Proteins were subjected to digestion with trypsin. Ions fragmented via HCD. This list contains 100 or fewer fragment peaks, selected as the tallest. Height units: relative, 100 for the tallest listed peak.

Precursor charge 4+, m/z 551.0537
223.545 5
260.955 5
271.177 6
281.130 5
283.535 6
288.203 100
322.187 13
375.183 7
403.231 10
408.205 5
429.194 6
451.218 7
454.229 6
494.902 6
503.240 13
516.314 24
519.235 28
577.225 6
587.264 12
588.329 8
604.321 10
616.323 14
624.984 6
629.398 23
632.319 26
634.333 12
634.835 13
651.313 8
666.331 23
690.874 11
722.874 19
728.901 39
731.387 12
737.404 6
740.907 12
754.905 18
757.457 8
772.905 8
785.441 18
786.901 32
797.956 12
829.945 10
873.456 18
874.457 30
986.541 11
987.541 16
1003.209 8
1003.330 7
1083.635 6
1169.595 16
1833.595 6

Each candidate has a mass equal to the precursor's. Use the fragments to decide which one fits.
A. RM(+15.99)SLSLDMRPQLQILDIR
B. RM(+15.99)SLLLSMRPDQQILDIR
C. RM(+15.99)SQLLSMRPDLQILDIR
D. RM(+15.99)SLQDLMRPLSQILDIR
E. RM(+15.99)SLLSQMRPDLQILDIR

Choose C, RM(+15.99)SQLLSMRPDLQILDIR. Series b and y, matched ions: 8 for A, 7 for B, 12 for C, 9 for D and 8 for E.

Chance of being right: 0.98
Assigned peaks:
m/z 288.203: y2
m/z 403.231: y3
m/z 516.314: y4
m/z 629.398: y5
m/z 757.457: y6
m/z 728.901: y12++
m/z 785.441: y13++
m/z 519.235: b4
m/z 632.319: b5
m/z 666.331: b11++
m/z 722.874: b12++
m/z 786.901: b13++
m/z 271.177: y2-NH3
m/z 408.205: b7-NH3++
m/z 604.321: a5
m/z 375.183: SMR internal
m/z 454.229: PDLQ internal